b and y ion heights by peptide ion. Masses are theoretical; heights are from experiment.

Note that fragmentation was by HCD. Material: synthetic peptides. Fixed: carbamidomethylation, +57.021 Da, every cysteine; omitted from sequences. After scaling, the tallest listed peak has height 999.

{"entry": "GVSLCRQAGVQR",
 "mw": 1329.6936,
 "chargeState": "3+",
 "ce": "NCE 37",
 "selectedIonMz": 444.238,
 "mz": [587.809, 487.751, 175.119, 157.097, 459.267, 530.305, 658.363, 544.293, 872.441, 303.178, 407.736, 244.129, 402.246, 578.798, 673.345, 801.404],
 "intensity": [999, 360, 320, 200, 170, 160, 160, 150, 80, 60, 60, 40, 40, 40, 20, 10],
 "ion": ["y(10)²⁺", "y(8)²⁺", "y(1)", "b(2)", "y(4)", "y(5)", "y(6)", "y(9)²⁺", "b(8)", "y(2)", "y(7)²⁺", "b(3)", "y(3)", "b(11)²⁺", "b(6)", "b(7)"]}

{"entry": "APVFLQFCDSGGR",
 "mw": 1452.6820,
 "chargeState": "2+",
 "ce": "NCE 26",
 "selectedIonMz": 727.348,
 "mz": [926.378, 1186.531, 798.320, 1039.463, 169.097, 268.166, 415.234, 691.830, 651.252, 1285.599, 528.318, 376.194, 656.377, 491.221, 289.162],
 "intensity": [999, 739, 719, 709, 529, 450, 430, 410, 360, 290, 250, 240, 170, 140, 70],
 "ion": ["y(8)", "y(10)", "y(7)", "y(9)", "b(2)", "b(3)", "b(4)", "y(12)²⁺", "y(6)", "y(11)", "b(5)", "y(4)", "b(6)", "y(5)", "y(3)"]}

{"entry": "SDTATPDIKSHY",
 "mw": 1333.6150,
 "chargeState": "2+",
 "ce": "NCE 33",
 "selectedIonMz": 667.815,
 "mz": [859.431, 304.114, 430.219, 203.066, 406.172, 319.140, 647.351, 534.267, 960.479, 375.151, 480.743, 476.199, 762.378, 1031.516, 566.785, 182.081, 516.261, 577.278, 1132.563, 381.693],
 "intensity": [999, 490, 330, 320, 290, 260, 250, 220, 220, 180, 160, 150, 100, 80, 50, 40, 40, 40, 30, 20],
 "ion": ["y(7)", "b(3)", "y(7)²⁺", "b(2)", "y(3)", "y(2)", "y(5)", "y(4)", "y(8)", "b(4)", "y(8)²⁺", "b(5)", "y(6)", "y(9)", "y(10)²⁺", "y(1)", "y(9)²⁺", "b(11)²⁺", "y(10)", "y(6)²⁺"]}

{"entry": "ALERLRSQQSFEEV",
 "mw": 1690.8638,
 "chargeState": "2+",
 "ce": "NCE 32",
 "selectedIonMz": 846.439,
 "mz": [723.378, 787.900, 689.857, 541.807, 477.778, 470.272, 585.323, 185.128, 1222.606, 739.457, 118.086, 247.129, 376.171, 754.379, 658.857, 1109.522],
 "intensity": [999, 999, 539, 220, 180, 160, 160, 130, 120, 110, 100, 100, 90, 80, 70, 70],
 "ion": ["b(12)²⁺", "b(13)²⁺", "y(11)²⁺", "b(9)²⁺", "b(8)²⁺", "b(4)", "b(10)²⁺", "b(2)", "y(10)", "b(6)", "y(1)", "y(2)", "y(3)", "y(12)²⁺", "b(11)²⁺", "y(9)"]}

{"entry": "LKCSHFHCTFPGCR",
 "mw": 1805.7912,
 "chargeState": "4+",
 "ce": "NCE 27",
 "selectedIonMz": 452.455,
 "mz": [489.224, 245.116, 586.260, 392.171, 535.737, 455.721, 391.176, 659.795, 357.493, 636.292, 175.119, 242.186, 335.150, 565.243, 773.376, 910.435],
 "intensity": [999, 260, 240, 170, 100, 80, 60, 50, 30, 30, 20, 20, 20, 20, 10, 10],
 "ion": ["y(4)", "y(4)²⁺", "b(9)²⁺", "y(3)", "b(8)²⁺", "b(7)²⁺", "b(9)³⁺", "b(10)²⁺", "b(8)³⁺", "y(5)", "y(1)", "b(2)", "y(2)", "y(13)³⁺", "b(6)", "b(7)"]}

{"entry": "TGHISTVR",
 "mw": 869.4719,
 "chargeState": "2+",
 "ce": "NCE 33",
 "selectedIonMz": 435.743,
 "mz": [575.351, 462.267, 175.119, 296.135, 356.709, 385.219, 712.410, 375.235, 409.219, 159.076, 769.432, 274.187, 496.251],
 "intensity": [999, 969, 629, 519, 500, 170, 90, 70, 50, 30, 30, 20, 20],
 "ion": ["y(5)", "y(4)", "y(1)", "b(3)", "y(6)²⁺", "y(7)²⁺", "y(6)", "y(3)", "b(4)", "b(2)", "y(7)", "y(2)", "b(5)"]}

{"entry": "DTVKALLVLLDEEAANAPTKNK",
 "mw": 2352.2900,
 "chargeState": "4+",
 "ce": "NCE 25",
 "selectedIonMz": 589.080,
 "mz": [644.312, 700.854, 757.396, 840.519, 741.451, 953.603, 586.799, 628.366, 806.931, 420.763, 477.305, 505.267, 467.572, 522.278, 457.756, 261.156, 587.351, 147.113, 217.082, 371.229, 515.282, 533.847, 538.290, 658.388, 772.431, 843.468, 914.505, 422.238, 713.079],
 "intensity": [999, 839, 549, 490, 350, 210, 200, 120, 120, 90, 90, 90, 80, 80, 60, 40, 40, 20, 20, 20, 20, 20, 20, 20, 20, 20, 20, 10, 10],
 "ion": ["y(12)²⁺", "y(13)²⁺", "y(14)²⁺", "b(8)", "b(7)", "b(9)", "y(11)²⁺", "b(6)", "y(15)²⁺", "b(8)²⁺", "b(9)²⁺", "y(14)³⁺", "y(13)³⁺", "y(10)²⁺", "y(9)²⁺", "y(2)", "y(5)", "y(1)", "b(2)", "b(7)²⁺", "b(5)", "b(10)²⁺", "y(15)³⁺", "y(6)", "y(7)", "y(8)", "y(9)", "y(8)²⁺", "y(20)³⁺"]}

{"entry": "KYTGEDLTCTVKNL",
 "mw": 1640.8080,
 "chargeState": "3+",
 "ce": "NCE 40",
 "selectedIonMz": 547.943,
 "mz": [694.304, 374.240, 132.102, 807.388, 246.145, 579.277, 292.166, 574.356, 734.387, 393.213, 473.308, 450.235, 1268.583],
 "intensity": [999, 534, 325, 279, 186, 186, 163, 163, 139, 116, 116, 93, 70],
 "ion": ["b(6)", "y(3)", "y(1)", "b(7)", "y(2)", "b(5)", "b(2)", "y(5)", "y(6)", "b(3)", "y(4)", "b(4)", "b(11)"]}